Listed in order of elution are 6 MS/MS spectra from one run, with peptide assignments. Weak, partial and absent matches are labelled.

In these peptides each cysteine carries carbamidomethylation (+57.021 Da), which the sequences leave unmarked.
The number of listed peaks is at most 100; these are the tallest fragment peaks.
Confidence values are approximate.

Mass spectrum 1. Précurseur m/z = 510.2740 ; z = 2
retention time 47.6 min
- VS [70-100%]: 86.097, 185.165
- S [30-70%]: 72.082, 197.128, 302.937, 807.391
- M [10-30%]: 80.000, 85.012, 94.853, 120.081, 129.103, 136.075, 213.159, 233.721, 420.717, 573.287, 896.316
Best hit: IVFSPEEAK
Probability correct: 0.60
Other possibilities: another sequence or form (prob. 0.40)
Measured neutral mass: 1018.533 Da
Fragment ions:
m/z 72.082: imm(V)
m/z 86.097: imm(L/I)
m/z 120.081: imm(F)
m/z 129.103: y1-H2O
m/z 185.165: a2
m/z 213.159: b2
m/z 573.287: y5
m/z 807.391: y7

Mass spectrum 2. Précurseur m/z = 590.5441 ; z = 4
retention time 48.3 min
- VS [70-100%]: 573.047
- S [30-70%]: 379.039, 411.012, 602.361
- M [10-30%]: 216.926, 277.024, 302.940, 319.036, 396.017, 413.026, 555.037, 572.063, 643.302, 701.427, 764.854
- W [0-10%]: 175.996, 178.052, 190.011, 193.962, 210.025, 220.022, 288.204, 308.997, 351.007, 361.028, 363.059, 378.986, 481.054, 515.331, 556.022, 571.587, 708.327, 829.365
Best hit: unidentified
Measured neutral mass: 2358.147 Da

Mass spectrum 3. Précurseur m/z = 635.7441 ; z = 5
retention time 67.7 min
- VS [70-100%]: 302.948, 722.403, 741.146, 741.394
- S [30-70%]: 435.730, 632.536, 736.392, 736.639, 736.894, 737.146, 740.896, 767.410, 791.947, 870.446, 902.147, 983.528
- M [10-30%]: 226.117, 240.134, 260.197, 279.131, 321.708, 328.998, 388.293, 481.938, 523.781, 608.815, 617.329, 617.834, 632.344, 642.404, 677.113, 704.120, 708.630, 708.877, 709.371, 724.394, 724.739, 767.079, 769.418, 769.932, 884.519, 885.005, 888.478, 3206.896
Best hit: no confident match
Measured neutral mass: 3173.684 Da

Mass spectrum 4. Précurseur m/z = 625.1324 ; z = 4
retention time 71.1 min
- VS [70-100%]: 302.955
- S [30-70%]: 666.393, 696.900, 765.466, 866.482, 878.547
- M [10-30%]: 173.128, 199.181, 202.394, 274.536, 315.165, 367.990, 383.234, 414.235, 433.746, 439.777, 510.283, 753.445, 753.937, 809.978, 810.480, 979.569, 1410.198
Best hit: not identified
Measured neutral mass: 2496.500 Da

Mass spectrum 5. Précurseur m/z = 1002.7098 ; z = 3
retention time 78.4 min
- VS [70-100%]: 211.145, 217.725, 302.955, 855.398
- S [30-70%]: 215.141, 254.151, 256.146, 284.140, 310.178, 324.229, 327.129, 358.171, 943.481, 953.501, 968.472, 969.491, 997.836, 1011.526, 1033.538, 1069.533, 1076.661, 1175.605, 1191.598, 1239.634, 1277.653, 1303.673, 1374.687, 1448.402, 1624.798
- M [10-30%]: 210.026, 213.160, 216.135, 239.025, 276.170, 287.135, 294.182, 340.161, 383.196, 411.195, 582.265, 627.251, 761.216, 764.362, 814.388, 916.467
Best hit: unknown
Measured neutral mass: 3005.108 Da

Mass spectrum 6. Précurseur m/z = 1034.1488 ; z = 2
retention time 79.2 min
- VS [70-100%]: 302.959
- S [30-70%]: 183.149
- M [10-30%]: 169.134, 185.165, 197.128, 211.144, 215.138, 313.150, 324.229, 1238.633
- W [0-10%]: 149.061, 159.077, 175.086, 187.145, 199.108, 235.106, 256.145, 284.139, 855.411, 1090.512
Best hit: no reliable match
Measured neutral mass: 2066.283 Da

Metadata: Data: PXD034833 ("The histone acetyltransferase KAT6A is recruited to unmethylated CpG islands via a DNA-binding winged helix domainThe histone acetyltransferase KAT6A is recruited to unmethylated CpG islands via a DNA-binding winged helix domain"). Sample origin: Homo sapiens. Peptides were produced with trypsin as the protease. Recorded with HCD fragmentation (instrument: Q Exactive HF).